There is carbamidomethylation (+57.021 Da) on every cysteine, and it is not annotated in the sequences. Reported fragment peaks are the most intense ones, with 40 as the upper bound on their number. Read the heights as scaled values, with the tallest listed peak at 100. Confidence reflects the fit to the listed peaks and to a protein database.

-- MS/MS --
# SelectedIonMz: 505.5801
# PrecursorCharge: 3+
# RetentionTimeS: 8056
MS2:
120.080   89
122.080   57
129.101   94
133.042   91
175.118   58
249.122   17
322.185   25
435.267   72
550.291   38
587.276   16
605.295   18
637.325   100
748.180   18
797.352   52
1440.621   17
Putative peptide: AKFEELCSDLFR
Probability: 0.98
Mods: only the fixed ones
Chemical formula: C67H103N17O21S
Calculated mass: 1513.7235 Da
Explained intensity: 71%
Cleavages seen: 6 of 11
Neutral mass: 1513.718 Da
Order taken from the database: A1-L6
Labelled peaks: y5 (637.325); imm(C(cam)) (133.042); imm(F) (120.080); y3 (435.267); y1 (175.118); y6 (797.352); y4 (550.291); y2 (322.185); b5-H2O (587.276)

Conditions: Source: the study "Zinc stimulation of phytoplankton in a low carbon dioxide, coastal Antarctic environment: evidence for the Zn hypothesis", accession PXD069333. Shipboard incubation experiments with natural coastal Antarctic phytoplankton communities tested whether zinc, iron and vitamin B12 limit growth. Seawater was amended with iron, zinc, B12, combinations, or the iron chelator desferrioxamine B, and the biomass was analysed by metaproteomics to detect zinc and iron stress proteins. Experimental condition: organism: marine phytoplankton community (marine metagenome); material: seawater particulate biomass on GFF filter; setting: coastal Antarctic surface ocean, shipboard incubation; treatment: iron. Proteolytic enzyme: trypsin. MS instrument: Orbitrap Fusion.